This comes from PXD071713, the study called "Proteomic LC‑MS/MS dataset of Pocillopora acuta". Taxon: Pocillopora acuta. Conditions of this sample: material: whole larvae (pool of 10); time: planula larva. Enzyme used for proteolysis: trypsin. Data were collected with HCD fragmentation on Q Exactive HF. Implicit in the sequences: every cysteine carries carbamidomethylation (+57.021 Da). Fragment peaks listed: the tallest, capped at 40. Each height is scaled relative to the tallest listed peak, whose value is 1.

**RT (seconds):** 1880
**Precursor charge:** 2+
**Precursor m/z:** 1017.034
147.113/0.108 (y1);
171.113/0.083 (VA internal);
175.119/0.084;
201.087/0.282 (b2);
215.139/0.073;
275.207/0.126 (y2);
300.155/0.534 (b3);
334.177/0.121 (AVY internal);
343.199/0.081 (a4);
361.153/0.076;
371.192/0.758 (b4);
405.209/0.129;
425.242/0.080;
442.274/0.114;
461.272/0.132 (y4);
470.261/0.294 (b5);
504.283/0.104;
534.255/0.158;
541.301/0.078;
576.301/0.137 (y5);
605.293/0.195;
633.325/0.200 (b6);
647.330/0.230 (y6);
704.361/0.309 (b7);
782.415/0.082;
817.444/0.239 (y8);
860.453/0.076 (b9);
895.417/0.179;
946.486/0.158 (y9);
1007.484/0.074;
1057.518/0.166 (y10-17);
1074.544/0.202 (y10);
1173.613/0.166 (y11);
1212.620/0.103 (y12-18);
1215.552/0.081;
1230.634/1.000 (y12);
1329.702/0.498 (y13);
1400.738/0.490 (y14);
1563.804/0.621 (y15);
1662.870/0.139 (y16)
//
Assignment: AEVAVYAVGVQEGLADADKK (99%)
Chemical formula: C89H145N23O31 | Calculated mass: 2032.0477 Da | Matched intensity: 83% | Precursor neutral mass: 2032.053 Da | Residues the ladder does not order: A1-E2, G13-L14, A17-D18